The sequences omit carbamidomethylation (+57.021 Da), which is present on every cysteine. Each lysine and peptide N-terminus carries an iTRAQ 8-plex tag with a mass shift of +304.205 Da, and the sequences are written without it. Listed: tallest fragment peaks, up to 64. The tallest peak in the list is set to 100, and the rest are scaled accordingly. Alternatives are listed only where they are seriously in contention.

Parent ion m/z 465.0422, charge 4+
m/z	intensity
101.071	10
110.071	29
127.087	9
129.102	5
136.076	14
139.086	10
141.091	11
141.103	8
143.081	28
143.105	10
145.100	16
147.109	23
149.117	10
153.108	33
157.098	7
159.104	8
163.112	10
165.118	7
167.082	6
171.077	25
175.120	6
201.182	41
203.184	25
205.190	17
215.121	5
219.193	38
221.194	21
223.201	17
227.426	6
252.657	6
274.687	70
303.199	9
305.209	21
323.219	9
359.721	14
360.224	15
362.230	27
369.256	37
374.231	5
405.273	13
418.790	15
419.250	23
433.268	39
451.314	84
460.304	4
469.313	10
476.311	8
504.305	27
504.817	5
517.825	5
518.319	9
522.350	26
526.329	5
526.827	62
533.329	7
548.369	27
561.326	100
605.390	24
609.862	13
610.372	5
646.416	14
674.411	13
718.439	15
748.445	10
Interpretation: KVTDPSVAK (99%)
Modified residues: only the fixed ones; Elemental formula: C62[13C]21H145N20[15N]3O23; Monoisotopic mass: 1856.1499 Da; Error: -5.5 ppm; Matched intensity: 23%; Bonds covered: 6 of 8; Neutral mass: 1856.140 Da; Order not fixed by the main ion series: P5-V7
Peaks accounted for: 451.314 = y1, 526.827 = b4(2+), 369.256 = b1(2+), 522.350 = y2, 305.209 = whole tag, 418.790 = b2(2+), 609.862 = b6-H2O(2+), 469.313 = b3(2+), 518.319 = b4-NH3(2+), 517.825 = b4-H2O(2+), 460.304 = b3-H2O(2+)

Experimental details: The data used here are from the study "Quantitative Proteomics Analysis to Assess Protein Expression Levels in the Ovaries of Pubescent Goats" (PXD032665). Origin (species): Capra hircus. Conditions of this sample: strain: Anhui white goat; material: ovary; itraq mix: prepubertal and pubertal ovaries. Protein digestion was performed with trypsin. Which instrument? Q Exactive HF.